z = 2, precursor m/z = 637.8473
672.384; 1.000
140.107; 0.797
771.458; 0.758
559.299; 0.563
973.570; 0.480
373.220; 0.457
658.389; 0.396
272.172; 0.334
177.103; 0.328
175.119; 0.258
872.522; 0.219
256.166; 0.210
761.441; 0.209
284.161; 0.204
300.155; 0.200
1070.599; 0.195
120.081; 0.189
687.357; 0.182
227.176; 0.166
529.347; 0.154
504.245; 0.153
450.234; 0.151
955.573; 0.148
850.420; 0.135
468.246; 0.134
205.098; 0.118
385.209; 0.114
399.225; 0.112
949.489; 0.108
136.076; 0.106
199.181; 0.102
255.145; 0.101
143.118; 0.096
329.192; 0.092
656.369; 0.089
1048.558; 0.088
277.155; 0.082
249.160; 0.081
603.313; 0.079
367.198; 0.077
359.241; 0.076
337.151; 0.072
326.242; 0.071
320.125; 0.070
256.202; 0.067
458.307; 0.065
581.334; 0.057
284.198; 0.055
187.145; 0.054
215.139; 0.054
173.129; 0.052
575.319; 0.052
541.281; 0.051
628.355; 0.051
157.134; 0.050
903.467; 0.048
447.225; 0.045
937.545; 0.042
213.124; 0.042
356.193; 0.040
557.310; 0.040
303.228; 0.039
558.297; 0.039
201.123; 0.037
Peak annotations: 120.08 [imm. F]; 175.12 [y(1)]; 177.10 [a(2)]; 205.10 [b(2)]; 255.15 [y(2)-17]; 256.20 [int. K(prop)V-28]; 272.17 [y(2)]; 284.20 [int. K(prop)V]; 300.16 [int. DK(prop)]; 320.13 [b(3)]; 356.19 [y(3)-17]; 373.22 [y(3)]; 399.23 [int. DK(prop)V]; 447.23 [int. FDK(prop)]; 504.25 [b(4)]; 559.30 [y(4)]; 575.32 [a(5)]; 603.31 [b(5)]; 672.38 [y(5)]; 771.46 [y(6)]; 955.57 [y(7)]; 1070.60 [y(8)]
Proposed peptide: GFDK(prop)VLWTPR (prob. 0.90)
Elemental formula: C61H91N15O15; Monoisotopic mass: 1273.6819 Da; Precursor error: -1.5 ppm; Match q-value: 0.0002; From protein: Galactose mutarotase (GALM, Q96C23); Protein positions: 112-121; Neutral mass: 1273.680 Da; Order taken from the database: G1-F2

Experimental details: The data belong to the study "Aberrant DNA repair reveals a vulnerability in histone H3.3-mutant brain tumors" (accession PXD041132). In terms of species, the sample is from Homo sapiens. The study asks how pediatric glioma histone H3.3 mutations (K27M, G34R, G34V) affect histone modifications alongside aberrant DNA repair. U2OS cells expressing SNAP-tagged wild-type or mutant H3.3 were extracted, and histone bands were profiled for post-translational modifications by label-free LC-MS/MS, with solvent blanks included. Sample details: strain: U2OS; material: cells (histone gel bands from total extract). The peptides come from proteins digested with trypsin. The mass spectrometer used was Q Exactive HF, with HCD as the fragmentation method.